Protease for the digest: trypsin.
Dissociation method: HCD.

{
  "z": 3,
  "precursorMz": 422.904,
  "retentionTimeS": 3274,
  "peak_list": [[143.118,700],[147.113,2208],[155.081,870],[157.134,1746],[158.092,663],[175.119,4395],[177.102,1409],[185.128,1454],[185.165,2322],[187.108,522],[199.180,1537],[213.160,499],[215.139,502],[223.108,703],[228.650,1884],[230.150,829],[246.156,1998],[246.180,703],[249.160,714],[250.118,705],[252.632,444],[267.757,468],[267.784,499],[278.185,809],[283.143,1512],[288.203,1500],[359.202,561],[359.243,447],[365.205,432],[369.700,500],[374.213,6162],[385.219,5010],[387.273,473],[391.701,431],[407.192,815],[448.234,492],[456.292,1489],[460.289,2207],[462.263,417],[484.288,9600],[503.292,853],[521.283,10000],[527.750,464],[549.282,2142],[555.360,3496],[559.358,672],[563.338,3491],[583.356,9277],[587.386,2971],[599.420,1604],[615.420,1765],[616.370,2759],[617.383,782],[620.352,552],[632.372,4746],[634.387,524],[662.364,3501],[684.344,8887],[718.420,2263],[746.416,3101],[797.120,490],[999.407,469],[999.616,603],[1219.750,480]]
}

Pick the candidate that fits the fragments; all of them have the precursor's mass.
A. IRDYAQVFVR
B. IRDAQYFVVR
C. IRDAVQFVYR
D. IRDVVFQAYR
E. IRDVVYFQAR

E - IRDVVYFQAR. b and y ions with a match: 2 for A, 2 for B, 2 for C, 5 for D and 9 for E.

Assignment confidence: 99%
Fragment ions: 158.092: y1-NH3, 175.119: y1, 246.156: y2, 252.632: y4-NH3^2+, 374.213: y3, 385.219: b3, 456.292: a4, 484.288: b4, 521.283: y4, 555.360: a5, 583.356: b5, 684.344: y5, 718.420: a6, 746.416: b6